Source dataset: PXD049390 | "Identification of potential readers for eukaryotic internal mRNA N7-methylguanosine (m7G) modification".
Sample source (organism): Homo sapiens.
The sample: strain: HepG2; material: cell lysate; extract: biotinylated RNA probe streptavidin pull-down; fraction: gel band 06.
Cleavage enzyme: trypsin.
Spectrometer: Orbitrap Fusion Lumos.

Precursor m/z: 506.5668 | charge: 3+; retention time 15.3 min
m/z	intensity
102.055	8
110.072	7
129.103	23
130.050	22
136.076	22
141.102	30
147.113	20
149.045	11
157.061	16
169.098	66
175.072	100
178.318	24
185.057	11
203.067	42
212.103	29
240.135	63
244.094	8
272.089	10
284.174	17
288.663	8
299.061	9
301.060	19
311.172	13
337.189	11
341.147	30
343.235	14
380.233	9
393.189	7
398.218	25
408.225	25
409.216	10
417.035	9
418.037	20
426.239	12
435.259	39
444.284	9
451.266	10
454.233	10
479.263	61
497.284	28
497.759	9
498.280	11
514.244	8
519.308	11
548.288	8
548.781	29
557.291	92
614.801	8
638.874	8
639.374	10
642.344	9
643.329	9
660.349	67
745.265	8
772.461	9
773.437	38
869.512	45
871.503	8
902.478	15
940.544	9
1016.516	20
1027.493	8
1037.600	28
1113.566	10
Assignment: DSSDPNELYVNHK
Confidence: very strong
Molecular formula: C64H96N18O25 | Calculated mass: 1516.6794 Da | Bonds covered: 11 of 12 | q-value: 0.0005 | Protein's organism: Homo sapiens
Assigned peaks: 102.055 Imm-E | 110.072 Imm-H | 129.103 y1-H2O | 136.076 Imm-Y | 147.113 y1 | 175.072 a2 | 185.057 b2-H2O | 203.067 b2 | 212.103 int. PN | 244.094 int. NE | 272.089 b3-H2O | 284.174 y2 | 341.147 int. PNE | 398.218 y3 | 454.233 int. PNEL | 497.284 y4 | 514.244 int. YVNH | 548.288 y9-H2O++ | 548.781 y9-NH3++ | 557.291 y9++ | 614.801 y10++ | 643.329 y5-NH3 | 660.349 y5 | 745.265 b7 | 773.437 y6 | 902.478 y7 | 1016.516 y8 | 1113.566 y9